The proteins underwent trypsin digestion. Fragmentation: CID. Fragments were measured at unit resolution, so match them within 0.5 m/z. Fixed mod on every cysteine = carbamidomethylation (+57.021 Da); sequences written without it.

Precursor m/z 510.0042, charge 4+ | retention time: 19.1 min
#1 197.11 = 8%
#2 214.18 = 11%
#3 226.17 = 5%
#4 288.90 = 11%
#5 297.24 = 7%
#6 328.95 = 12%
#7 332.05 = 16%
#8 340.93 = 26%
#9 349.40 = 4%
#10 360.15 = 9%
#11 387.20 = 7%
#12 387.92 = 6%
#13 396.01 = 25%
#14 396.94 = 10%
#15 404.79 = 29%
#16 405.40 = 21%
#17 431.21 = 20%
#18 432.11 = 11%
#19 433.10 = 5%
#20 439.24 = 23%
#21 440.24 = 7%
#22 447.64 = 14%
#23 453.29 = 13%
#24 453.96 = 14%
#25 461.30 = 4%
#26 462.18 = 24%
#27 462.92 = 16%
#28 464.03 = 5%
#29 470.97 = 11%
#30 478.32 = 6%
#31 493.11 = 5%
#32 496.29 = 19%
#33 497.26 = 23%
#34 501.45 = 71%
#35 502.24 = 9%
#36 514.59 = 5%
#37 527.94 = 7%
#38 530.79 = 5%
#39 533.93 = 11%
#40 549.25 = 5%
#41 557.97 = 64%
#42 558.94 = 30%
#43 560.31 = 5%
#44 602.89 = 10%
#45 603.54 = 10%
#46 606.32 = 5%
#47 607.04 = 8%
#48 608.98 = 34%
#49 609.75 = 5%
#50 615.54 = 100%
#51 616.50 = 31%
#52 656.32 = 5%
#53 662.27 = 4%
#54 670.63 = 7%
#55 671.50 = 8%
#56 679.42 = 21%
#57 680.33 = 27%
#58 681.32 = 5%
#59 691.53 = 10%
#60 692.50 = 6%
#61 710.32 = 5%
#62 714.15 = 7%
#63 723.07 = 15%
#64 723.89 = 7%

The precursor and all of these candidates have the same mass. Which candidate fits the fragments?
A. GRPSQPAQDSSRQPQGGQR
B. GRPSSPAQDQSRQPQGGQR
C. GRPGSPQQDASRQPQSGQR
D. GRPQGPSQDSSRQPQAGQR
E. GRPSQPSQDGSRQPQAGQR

Candidate D. Matched b and y ions stand at 6 for A, 7 for B, 18 for C, 27 for D and 15 for E.

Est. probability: 0.99
Marked peaks: [(615.54, "y11 2+"), (557.97, "y10 2+"), (608.98, "y17 3+"), (404.79, "b8 2+ or y11-H2O 3+"), (680.33, "b7"), (340.93, "b7 2+"), (462.18, "b9 2+"), (439.24, "b4"), (679.42, "y12 2+"), (431.21, "y4"), (496.29, "b5"), (723.07, "y13 2+"), (453.29, "b9-H2O 2+ or y12 3+"), (470.97, "y8 2+"), (214.18, "b2"), (691.53, "b13 2+"), (360.15, "y3"), (197.11, "b2-NH3"), (440.24, "b4 isotope"), (478.32, "b5-H2O"), (681.32, "b7 isotope"), (656.32, "y6")]